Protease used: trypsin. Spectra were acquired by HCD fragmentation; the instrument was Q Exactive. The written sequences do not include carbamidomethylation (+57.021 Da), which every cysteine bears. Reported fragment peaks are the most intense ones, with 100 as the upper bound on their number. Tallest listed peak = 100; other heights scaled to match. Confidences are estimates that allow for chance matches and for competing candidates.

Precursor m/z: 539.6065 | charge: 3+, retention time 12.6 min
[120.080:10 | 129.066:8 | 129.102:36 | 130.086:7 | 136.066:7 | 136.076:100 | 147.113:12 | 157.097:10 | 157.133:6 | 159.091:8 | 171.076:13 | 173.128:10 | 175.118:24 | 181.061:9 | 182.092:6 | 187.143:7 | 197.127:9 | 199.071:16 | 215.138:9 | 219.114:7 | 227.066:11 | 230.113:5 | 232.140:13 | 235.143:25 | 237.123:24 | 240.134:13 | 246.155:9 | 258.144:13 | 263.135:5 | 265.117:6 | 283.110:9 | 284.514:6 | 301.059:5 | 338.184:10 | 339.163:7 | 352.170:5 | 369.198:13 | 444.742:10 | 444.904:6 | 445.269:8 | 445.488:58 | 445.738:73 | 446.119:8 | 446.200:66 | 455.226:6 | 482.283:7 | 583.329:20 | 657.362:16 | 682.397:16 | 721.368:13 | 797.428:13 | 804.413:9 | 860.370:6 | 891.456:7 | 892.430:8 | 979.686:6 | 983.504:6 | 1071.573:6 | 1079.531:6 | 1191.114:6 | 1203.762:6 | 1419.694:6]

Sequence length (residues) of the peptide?
Residue count: 15.

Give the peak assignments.
136.08 imm(Y) | 235.14 a2 | 175.12 y1 | 583.33 y5 | 682.40 y6 | 258.14 int. TGV | 240.13 int. TGV-H2O | 369.20 y3 | 797.43 y7 | 232.14 y2 | 482.28 y4 | 352.17 y3-NH3 | 263.14 b2

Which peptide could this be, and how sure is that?
VYTGVDGQDVTLHGR
Probability: 99%
Close rivals: none close

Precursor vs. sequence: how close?
The theoretical value, m/z 539.6058, yields a relative error of +1.4 ppm.